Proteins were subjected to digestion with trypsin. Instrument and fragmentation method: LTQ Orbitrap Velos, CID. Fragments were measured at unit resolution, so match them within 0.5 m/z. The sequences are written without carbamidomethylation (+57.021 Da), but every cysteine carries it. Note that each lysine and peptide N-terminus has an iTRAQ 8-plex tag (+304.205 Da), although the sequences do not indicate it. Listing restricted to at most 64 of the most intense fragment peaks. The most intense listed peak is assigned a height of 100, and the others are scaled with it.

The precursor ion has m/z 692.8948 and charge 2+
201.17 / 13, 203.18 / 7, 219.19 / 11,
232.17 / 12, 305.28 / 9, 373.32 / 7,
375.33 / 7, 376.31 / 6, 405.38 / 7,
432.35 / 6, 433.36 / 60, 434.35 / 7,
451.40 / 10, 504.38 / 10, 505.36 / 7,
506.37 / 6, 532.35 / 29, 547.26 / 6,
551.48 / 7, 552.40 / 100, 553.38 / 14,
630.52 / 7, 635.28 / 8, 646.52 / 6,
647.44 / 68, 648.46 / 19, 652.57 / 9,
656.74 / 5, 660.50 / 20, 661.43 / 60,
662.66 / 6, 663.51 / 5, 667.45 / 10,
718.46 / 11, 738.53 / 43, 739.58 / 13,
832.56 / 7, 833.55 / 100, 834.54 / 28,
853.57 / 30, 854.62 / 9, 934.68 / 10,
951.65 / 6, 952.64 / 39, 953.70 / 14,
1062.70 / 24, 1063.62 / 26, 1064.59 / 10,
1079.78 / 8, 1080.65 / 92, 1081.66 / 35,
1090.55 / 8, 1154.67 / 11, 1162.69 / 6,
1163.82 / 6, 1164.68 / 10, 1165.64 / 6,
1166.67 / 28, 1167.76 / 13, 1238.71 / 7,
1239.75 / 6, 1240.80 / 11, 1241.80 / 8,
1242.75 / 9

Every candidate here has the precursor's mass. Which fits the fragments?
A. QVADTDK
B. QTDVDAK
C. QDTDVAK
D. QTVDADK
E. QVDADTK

QVDADTK, option E.

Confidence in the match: 99%
Peaks accounted for: y1 451.40 | y2 552.40 | y3 667.45 | y4 738.53 | y5 853.57 | y6 952.64 | b1 433.36 | b2 532.35 | b3 647.44 | b4 718.46 | b5 833.55 | b3-17 630.52 | a1 405.38 | a2 504.38 | b6 or y6-18 934.68 | y2 iso1 553.38 | b3 iso1 648.46 | y4 iso1 739.58 | b5 iso1 834.54 | y5 iso1 854.62 | y6 iso1 953.70